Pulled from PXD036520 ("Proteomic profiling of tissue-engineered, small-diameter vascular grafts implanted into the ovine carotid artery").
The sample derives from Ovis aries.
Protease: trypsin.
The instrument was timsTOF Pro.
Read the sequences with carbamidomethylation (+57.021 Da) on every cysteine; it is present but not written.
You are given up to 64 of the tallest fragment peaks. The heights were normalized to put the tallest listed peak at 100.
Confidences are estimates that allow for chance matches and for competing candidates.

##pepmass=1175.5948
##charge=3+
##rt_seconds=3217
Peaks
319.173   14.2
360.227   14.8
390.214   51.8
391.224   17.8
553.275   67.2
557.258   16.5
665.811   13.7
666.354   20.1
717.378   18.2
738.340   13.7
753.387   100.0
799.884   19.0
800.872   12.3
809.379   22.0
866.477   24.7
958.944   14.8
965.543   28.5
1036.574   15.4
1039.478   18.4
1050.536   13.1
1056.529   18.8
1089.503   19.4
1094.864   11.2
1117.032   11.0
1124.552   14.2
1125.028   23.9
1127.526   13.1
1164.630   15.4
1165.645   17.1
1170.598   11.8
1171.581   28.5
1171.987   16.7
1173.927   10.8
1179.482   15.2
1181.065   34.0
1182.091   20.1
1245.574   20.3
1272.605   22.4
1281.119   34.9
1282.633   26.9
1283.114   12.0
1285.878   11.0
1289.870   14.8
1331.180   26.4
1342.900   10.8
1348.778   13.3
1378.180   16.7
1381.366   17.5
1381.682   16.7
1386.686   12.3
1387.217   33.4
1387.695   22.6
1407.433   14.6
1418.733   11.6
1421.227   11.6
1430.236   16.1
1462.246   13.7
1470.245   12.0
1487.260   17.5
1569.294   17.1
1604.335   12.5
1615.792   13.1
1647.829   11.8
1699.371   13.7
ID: EKMTQIM(ox)FETFNVPAMYVAIQAVLSLYASGR
Estimated confidence: toss-up, 45%
Not ruled out: EKM(ox)TQIMFETFNVPAMYVAIQAVLSLYASGR (long shot, 25%); EKMTQIMFETFNVPAM(ox)YVAIQAVLSLYASGR (long shot, 20%)
These differ only in where the modification sits.
Peak identities under the best match:
- 319.17: y3+
- 390.21: y4+
- 553.28: y5+
- 666.35: y6+
- 753.39: y7+
- 866.48: y8+
- 965.54: y9+
- 1036.57: y10+
- 1039.48: b17++
- 1164.63: y11+
- 1181.07: b20++
- 1348.78: y13+
- 1378.18: b24-NH3++
- 1386.69: b24++
- 1421.23: b25-H2O++
- 1430.24: b25++